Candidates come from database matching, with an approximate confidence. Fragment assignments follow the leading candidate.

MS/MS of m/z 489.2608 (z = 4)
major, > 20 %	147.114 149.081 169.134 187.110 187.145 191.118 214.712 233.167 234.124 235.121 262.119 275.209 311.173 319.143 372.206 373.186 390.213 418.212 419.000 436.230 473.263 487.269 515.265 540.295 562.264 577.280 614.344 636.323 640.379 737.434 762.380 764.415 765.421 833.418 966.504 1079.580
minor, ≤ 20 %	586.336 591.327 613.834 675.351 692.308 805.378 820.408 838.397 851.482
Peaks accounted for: 147.114 (y1), 187.110 (y3-NH3++), 234.124 (a2), 235.121 (int. PH), 262.119 (b2), 275.209 (y2), 311.173 (int. PVN), 319.143 (b3), 390.213 (a4), 418.212 (b4), 487.269 (a5), 515.265 (b5), 540.295 (y9++), 591.327 (int. PHIDK), 613.834 (y10++), 640.379 (y5), 737.434 (y6), 851.482 (y7), 966.504 (y8), 1079.580 (y9)
Top hit: FNGVPVNFLDNPHIDKK
Confidence: almost certain, 99%
Monoisotopic mass: 1953.0108 Da | Intensity explained: 52% | Bond coverage: 12 of 16 | From protein: RNA-binding protein, putative (PF3D7_1330800, Q8IE18) | Organism: Plasmodium falciparum

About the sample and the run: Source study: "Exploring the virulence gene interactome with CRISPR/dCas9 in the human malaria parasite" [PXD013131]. Taxon: Plasmodium falciparum 3D7. Formaldehyde cross-linked ring-stage parasites, nuclear chromatin sonicated, anti-HA immunoprecipitation of dCas9-3HA, on-bead trypsin/LysC digestion, C18 StageTip desalting; nanoLC-MS/MS data-dependent label-free on Q Exactive HF-X. Sample conditions: strain: 3D7. Digestion of the proteins employed trypsin. Spectra from Q Exactive HF-X, fragmentation method HCD.